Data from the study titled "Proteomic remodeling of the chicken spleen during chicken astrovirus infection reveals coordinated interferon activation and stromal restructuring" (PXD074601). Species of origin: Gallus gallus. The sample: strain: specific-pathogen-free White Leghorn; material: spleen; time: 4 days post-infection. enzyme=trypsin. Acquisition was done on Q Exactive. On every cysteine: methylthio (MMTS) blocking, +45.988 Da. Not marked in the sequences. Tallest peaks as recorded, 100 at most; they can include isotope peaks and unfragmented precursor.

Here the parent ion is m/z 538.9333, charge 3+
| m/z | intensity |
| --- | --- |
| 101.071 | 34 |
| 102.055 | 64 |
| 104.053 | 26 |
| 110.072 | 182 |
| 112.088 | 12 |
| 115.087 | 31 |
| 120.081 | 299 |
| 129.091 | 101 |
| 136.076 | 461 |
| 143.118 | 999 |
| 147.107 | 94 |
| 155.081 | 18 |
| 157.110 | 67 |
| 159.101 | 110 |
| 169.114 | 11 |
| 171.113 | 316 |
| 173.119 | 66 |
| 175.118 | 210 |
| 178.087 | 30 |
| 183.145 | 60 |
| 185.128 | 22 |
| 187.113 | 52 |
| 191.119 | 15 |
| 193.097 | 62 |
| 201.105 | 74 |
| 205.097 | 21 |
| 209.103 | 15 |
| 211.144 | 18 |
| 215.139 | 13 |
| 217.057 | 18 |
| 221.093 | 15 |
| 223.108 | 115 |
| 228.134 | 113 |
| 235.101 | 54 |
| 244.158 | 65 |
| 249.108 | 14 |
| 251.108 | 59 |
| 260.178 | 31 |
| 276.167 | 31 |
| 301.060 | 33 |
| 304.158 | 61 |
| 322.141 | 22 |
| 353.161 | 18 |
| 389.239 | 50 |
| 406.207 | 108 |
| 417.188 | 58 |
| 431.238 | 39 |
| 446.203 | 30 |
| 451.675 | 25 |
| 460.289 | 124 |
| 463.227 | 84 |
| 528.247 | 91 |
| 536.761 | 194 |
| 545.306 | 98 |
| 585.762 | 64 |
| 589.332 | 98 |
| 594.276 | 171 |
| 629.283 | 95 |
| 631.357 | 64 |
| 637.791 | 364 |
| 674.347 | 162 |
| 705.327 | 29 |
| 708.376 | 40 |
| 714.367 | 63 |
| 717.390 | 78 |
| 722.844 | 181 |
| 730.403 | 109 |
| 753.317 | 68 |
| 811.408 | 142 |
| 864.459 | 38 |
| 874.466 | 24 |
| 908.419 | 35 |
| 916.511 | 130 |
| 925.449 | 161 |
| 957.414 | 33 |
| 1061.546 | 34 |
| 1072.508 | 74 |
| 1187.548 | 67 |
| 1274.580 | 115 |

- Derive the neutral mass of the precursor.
  1613.778 Da, obtained as 3 × (m/z − 1.00728).

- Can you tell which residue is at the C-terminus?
  It is arginine (R).

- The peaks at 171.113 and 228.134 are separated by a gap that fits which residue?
  Delta = 57.021; match: glycine (G) (residue mass 57.021).

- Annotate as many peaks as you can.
  y1 +R at 175.118, y2 +E at 304.158, y4 +QI at 545.306, y5 +E at 674.347, y6 +H at 811.408, y6^2 at 406.207, y7 +N at 925.449, y7^2 at 463.227, y8 +F at 1072.508, y8^2 at 536.761, y9 +N[+0.9840] at 1187.548, y9^2 at 594.276, y10 +S at 1274.580, y10^2 at 637.791, y12^2 +GI at 722.844, b2 +AV at 171.113, b3 +G at 228.134, y1-H2O at 157.110, y7-NH3 at 908.419, y8-NH3^2 at 528.247, y9-NH3^2 at 585.762, y10-NH3^2 at 629.283, a2 at 143.118, immonium Q at 101.071, immonium E at 102.055, immonium H at 110.072, immonium R-NH3 at 112.088, immonium F at 120.081

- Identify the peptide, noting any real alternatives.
  AVGISN[+0.9840]FNHEQIER, very high, 99%

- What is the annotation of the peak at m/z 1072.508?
  At m/z 1072.508: y8, corresponding to the last 8 residues (FNHEQIER), charge 1+.

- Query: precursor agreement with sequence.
  Calculation gives m/z 538.9339, hence an error of -1.1 ppm.

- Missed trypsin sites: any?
  No.

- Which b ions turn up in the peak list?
  b2 and b3.